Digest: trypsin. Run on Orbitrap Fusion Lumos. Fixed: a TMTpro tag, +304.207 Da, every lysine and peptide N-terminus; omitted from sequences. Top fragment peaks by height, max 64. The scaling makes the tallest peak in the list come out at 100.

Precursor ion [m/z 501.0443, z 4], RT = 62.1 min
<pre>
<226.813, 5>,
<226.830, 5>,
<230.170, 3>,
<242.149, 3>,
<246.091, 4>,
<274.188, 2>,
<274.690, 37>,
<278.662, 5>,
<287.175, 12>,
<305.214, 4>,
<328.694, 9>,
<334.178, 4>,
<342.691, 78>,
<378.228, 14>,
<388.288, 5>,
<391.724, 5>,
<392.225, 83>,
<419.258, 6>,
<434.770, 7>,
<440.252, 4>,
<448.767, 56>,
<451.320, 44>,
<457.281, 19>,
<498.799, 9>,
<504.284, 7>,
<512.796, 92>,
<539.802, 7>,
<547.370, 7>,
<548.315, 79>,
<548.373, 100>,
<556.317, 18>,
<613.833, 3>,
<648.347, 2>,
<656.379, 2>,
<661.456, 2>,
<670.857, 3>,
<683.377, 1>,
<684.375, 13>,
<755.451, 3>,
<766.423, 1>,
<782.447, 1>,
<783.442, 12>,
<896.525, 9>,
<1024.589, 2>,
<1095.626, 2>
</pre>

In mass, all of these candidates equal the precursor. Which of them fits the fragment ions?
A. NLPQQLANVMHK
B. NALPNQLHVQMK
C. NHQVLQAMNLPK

Chosen: C (NHQVLQAMNLPK).

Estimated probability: 99%
Peak assignments: 548.373 is y(2), 512.796 is b(6)^2, 392.225 is b(4)^2, 548.315 is b(7)^2, 342.691 is b(3)^2, 448.767 is b(5)^2, 451.320 is y(1), 274.690 is y(2)^2, 556.317 is b(2), 684.375 is b(3), 783.442 is b(4), 896.525 is b(5), 539.802 is b(7)-17^2, 504.284 is b(6)-17^2, 419.258 is b(1), 278.662 is b(2)^2, 246.091 is internal MN, 305.214 is cleaved tag, 334.178 is b(3)-17^2, 440.252 is b(5)-17^2, 242.149 is internal LQ, 670.857 is b(9)^2, 613.833 is b(8)^2, 755.451 is a(4), 661.456 is y(3), 1024.589 is b(6), 656.379 is a(3), 1095.626 is b(7), 766.423 is b(4)-17